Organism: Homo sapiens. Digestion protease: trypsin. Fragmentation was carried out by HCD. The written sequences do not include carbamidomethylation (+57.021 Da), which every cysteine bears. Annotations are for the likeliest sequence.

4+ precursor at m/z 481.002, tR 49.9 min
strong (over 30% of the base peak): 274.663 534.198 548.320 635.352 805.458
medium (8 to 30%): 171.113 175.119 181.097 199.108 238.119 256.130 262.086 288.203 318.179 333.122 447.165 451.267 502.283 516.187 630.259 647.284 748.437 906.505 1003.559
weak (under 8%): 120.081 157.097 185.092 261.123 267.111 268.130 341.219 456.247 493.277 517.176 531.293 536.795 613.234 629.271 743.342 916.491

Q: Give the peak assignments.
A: y1 = 175.12, y2 = 288.20, y3 = 451.27, y4 = 548.32, y4²⁺ = 274.66, y5 = 635.35, y5²⁺ = 318.18, y6 = 748.44, y7 = 805.46, y8 = 906.51, y9 = 1003.56, y9²⁺ = 502.28, b2 = 262.09, b3 = 333.12, b4 = 447.17, b5 = 534.20, b6 = 647.28, y4-NH3 = 531.29, y9-H2O²⁺ = 493.28, y10-H2O²⁺ = 536.80, b5-H2O = 516.19, b5-NH3 = 517.18, b6-H2O = 629.27, b6-NH3 = 630.26, b7-NH3 = 743.34, internal-SP-CO = 157.10, internal-GL = 171.11, internal-PT-H2O = 181.10, internal-SP = 185.09, internal-PT = 199.11, internal-ASP-H2O = 238.12, internal-ASP = 256.13, internal-PY = 261.12, internal-PTGLS = 456.25

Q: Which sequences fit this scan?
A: M[+15.9949]NANSLLASPTGLSPYLR (confidence 99%)

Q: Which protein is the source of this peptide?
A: Cryptochrome-2 (CRY2, Q49AN0), residues 258 to 275 (shared; other genes: 1).

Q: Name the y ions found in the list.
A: y1, y2, y3, y4, y5, y6, y7, y8 and y9.